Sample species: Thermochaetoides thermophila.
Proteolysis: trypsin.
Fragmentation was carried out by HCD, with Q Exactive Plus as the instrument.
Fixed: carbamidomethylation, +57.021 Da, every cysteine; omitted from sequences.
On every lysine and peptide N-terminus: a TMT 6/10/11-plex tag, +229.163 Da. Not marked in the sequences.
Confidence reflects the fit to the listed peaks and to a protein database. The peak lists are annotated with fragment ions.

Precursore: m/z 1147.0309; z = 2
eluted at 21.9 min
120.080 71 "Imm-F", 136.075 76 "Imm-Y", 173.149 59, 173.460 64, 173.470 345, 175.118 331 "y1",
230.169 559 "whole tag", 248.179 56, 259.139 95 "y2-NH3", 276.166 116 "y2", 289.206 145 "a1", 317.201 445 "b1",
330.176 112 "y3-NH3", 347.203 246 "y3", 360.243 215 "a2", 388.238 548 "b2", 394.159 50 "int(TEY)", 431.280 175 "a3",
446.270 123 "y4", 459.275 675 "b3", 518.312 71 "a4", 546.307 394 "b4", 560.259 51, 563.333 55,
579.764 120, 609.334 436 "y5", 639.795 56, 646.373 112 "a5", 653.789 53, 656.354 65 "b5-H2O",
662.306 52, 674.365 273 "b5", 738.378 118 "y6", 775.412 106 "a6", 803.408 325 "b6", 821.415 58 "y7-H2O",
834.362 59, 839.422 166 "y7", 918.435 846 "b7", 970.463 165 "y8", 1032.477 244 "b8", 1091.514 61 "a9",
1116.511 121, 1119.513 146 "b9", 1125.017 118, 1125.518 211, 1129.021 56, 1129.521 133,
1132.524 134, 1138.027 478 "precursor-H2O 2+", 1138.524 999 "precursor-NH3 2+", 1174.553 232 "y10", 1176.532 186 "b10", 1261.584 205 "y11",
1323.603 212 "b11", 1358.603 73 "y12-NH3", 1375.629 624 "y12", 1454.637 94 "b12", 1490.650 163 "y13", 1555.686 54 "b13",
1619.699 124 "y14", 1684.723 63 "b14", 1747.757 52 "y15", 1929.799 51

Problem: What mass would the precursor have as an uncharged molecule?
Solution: 2292.047 Da, i.e. (m/z − 1.00728) × 2.

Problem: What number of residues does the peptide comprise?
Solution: 19 residues long.

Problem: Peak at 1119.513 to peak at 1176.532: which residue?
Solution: Here the gap is 57.019, a match for glycine (G) with its residue mass of 57.021.

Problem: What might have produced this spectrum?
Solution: SAASQEDNSGFMTEYVATR - confident

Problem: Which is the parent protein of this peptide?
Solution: Mitogen-activated protein kinase (CTHT_0048470, G0SB08, Chaetomium thermophilum), residues 169 to 187.

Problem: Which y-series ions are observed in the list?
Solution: y1, y2, y3, y4, y5, y6, y7, y8, y10, y11, y12, y13, y14 and y15.